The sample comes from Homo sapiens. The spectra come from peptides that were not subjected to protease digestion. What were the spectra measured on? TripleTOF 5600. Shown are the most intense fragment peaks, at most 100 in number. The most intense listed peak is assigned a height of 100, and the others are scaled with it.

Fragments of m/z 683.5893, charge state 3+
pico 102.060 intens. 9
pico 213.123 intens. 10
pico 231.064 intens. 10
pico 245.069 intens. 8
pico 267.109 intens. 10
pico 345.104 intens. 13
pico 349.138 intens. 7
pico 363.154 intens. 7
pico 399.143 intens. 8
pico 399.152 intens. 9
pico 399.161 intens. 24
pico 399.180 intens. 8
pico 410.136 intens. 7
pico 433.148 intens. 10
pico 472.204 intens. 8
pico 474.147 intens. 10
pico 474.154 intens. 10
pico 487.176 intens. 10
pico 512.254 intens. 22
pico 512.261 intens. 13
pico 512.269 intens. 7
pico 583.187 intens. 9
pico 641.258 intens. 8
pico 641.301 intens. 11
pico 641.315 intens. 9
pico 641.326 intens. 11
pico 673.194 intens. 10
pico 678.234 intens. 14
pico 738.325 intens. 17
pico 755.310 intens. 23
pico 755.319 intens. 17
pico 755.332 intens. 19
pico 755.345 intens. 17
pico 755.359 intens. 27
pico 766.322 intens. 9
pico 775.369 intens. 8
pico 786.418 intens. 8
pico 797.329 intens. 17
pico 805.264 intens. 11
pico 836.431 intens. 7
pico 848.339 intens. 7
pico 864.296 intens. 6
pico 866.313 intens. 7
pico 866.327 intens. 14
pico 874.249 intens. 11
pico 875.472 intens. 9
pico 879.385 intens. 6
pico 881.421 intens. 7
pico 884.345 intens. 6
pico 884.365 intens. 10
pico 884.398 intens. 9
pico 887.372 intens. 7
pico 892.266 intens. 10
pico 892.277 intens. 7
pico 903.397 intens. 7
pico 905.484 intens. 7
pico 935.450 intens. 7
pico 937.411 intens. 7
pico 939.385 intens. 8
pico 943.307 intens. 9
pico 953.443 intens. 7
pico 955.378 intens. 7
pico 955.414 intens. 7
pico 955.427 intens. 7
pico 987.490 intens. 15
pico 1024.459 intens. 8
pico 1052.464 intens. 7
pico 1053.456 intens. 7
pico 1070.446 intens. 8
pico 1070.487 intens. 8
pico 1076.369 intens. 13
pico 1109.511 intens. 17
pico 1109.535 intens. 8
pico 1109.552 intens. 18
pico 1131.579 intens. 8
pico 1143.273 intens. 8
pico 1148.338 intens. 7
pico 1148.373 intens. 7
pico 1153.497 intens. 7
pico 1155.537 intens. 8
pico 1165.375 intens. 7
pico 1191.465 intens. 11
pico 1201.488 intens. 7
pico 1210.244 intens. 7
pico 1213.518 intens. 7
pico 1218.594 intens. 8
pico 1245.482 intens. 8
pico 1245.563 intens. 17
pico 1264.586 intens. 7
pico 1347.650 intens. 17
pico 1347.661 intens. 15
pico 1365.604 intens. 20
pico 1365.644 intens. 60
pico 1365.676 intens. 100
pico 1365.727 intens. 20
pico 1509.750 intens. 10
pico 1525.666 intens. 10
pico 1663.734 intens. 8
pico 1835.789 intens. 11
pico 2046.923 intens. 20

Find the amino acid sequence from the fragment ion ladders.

Precursor m/z 683.5893 at 3+ works out to 2047.746 Da neutral mass.

The y-ion series, read from the C-terminus, with a start of 19.018 (water plus a proton):
y? 399.161: +380.143 = an unread stretch
y? 512.254: +113.093 = L/I
y? 641.301: +129.047 = E
y? 755.332: +114.031 = N
y? 884.365: +129.033 = E
y? 955.414: +71.049 = A
y? 1070.446: +115.032 = D
Subtract the last y ion from the whole peptide (MH+): 978.31 = an unread stretch

b series, N-terminal end first, starting from the mass of a proton (1.007):
b2 231.064: +230.057 = tentatively D + D
b3 345.104: +114.040 = N
b4 474.147: +129.043 = E
b? 805.264: +331.117 = an unread stretch
b? 892.277: +87.013 = S
b? 1165.375: +273.098 = a mass that would fit S + W

b 892.277 plus y 1070.446 differs from the neutral mass plus two protons by 87.04 = S

Partial sequence: (230.057 Da)NE(331.117 Da)SSDAENEL(380.143 Da). Read L as L or I.

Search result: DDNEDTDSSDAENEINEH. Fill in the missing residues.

230.057 = DD (calculated 230.054)
331.117 = DTD (calculated 331.102)
380.143 = NEH (calculated 380.144)
The whole peptide comes to 2047.736 Da, against 2047.746 measured.

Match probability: 99%
Labelled peaks:
mz,ion
399.161,y3 +NEH
512.254,y4 +I
641.301,y5 +E
755.332,y6 +N
884.365,y7 +E
955.414,y8 +A
1070.446,y9 +D
231.064,b2 +DD
345.104,b3 +N
474.147,b4 +E
805.264,b7 +DTD
892.277,b8 +S
1165.375,b11 +SDA
267.109,y2-H2O
738.325,y6-NH3
937.411,y8-H2O
673.194,b6-NH3
874.249,b8-H2O
1148.338,b11-NH3
864.296,a8